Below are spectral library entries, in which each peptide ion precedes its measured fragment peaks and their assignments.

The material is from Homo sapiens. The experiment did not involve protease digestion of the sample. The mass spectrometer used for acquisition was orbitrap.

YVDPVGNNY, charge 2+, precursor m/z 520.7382
84.045 9
84.081 11
86.097 37
87.056 11 imm. N
91.057 3
101.071 7
102.055 3
110.072 4
115.087 3
120.081 15
129.102 11
132.102 8
136.075 100 imm. Y
143.147 8
147.114 3
165.054 14
166.086 9
167.055 9
169.133 9
182.081 28 y1
197.128 8
213.087 5
219.131 3
226.118 3
235.144 40 a2
237.091 3
239.100 4
262.070 4
263.138 11 b2
279.098 4 y2-NH3
284.160 3
287.098 3
296.125 6 y2
300.062 16
301.060 5
312.155 10 internal VDP
330.108 6
343.135 5
344.974 3
368.193 4 internal PVGN
371.167 5
373.189 4
378.165 13 b3
387.130 13
416.031 3
433.133 5
475.214 7 b4
483.222 9
485.257 3
498.285 3
546.295 7
574.280 4 b5
594.367 7
595.372 12
597.115 22
598.252 3
631.307 3 b6
667.342 8
690.942 4
745.349 4 b7
761.326 4
780.422 13
821.490 4
1021.515 11
Estimated probability: 99%

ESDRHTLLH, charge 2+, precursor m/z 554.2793
84.045 3 imm. E-H2O
84.081 4
86.097 9 imm. L/I
89.072 7
101.071 3
102.055 2 a1
110.072 37 imm. H
120.081 2
129.102 7
136.076 5
155.082 2
156.077 100 y1
166.053 3
183.076 6
200.103 12
204.048 2
218.946 2
251.150 3 y2-H2O
267.100 4
269.161 15 y2
271.140 4
338.182 1
371.205 2
397.203 1
410.235 2
411.198 3 b7-H2O²⁺
420.204 5 b7²⁺
454.263 3
472.275 1
483.295 1 y4
488.210 4 b4
509.782 4
536.293 2
545.776 3
590.250 2
594.337 4
621.379 3
625.269 3 b5
682.293 1
707.419 2
708.305 7 b6-H2O
708.425 5
726.323 13 b6
776.452 2 y6
795.377 4
811.410 15 a7
821.390 5 b7-H2O
823.415 1
835.479 2
836.474 6
839.401 21 b7
841.494 3
890.487 1
906.503 6
907.514 22
924.487 27 a8
934.467 8 b8-H2O
952.485 49 b8
970.487 1
978.515 2 y8
1043.580 3
1045.549 2
1089.551 17
1107.559 59 precursor
Estimated probability: 99%

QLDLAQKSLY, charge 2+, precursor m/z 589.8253
84.045 12 imm. Q-NH3
84.081 19 imm. K-NH3
86.097 100 imm. L/I
101.071 12 a1
104.053 8
110.071 9
120.081 25
129.102 24
136.075 54 imm. Y
165.054 29
166.086 8
173.129 7 internal SL-CO
182.081 51 y1
183.149 5
196.144 10
197.128 20
200.102 6 internal AQ
201.123 12 internal SL
214.155 24 a2
217.137 18
224.139 6 b2-H2O
225.123 8 b2-NH3
229.118 7 internal LD
237.123 5
240.133 8
242.149 5 b2
267.135 7
295.165 14 y2
339.165 9 b3-H2O
340.150 8 b3-NH3
357.175 5 b3
424.735 9
425.236 12
452.246 4 b4-H2O
453.233 9 b4-NH3
468.183 5
510.294 15 y4
523.291 6 b5-H2O
524.278 6 b5-NH3
528.312 6
580.824 6 precursor-H2O²⁺
581.253 7
582.271 6
638.346 5 y5
651.346 10 b6-H2O
701.340 17
709.387 13 y6
747.338 10
765.349 8
766.349 16
779.446 5 b7-H2O
784.362 7
805.417 17
847.408 5
849.444 6
864.423 6
865.424 20
866.471 12 b8-H2O
867.462 6 b8-NH3
883.445 11
899.442 8
911.466 6
934.461 8
937.494 7 y8
Estimated probability: 99%